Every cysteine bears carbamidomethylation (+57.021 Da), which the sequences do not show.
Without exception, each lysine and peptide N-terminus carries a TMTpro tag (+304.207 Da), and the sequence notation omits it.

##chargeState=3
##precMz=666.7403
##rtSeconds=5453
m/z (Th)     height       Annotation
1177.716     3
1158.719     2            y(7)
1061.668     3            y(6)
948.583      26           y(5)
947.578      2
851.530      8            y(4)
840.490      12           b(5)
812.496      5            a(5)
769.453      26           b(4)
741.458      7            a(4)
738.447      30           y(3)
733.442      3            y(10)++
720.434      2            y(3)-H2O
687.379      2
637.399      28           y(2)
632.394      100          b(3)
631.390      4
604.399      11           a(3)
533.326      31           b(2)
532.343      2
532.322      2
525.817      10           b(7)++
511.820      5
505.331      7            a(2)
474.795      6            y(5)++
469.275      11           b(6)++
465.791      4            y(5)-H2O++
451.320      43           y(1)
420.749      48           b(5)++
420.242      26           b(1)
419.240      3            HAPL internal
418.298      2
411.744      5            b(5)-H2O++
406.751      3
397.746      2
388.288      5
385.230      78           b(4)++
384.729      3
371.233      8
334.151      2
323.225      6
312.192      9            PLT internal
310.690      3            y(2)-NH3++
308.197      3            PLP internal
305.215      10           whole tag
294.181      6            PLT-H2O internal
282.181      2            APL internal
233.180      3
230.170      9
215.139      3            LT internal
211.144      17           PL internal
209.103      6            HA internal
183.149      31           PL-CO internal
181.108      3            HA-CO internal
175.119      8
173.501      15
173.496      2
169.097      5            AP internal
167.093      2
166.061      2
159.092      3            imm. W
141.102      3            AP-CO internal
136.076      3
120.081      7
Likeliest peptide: DLVHAPLPLTWK
Estimated confidence: near certain
Modifications: only the fixed ones | Formula: C83[13C]14H154N18[15N]4O22 | Mass error: +1.6 ppm | Matched intensity: 86% | Bonds covered: 11 of 11 | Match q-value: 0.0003 | Observed mass: 1997.199 Da | Order not fixed by the main ion series: none

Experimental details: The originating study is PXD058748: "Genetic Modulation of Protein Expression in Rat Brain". The material is from Rattus norvegicus. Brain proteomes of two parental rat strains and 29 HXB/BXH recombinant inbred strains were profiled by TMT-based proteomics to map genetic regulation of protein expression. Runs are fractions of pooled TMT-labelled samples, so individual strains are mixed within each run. Recorded for this sample: material: whole brain. For digestion, trypsin was used. Mass spectrometer: Orbitrap Fusion. Fragmentation method: HCD.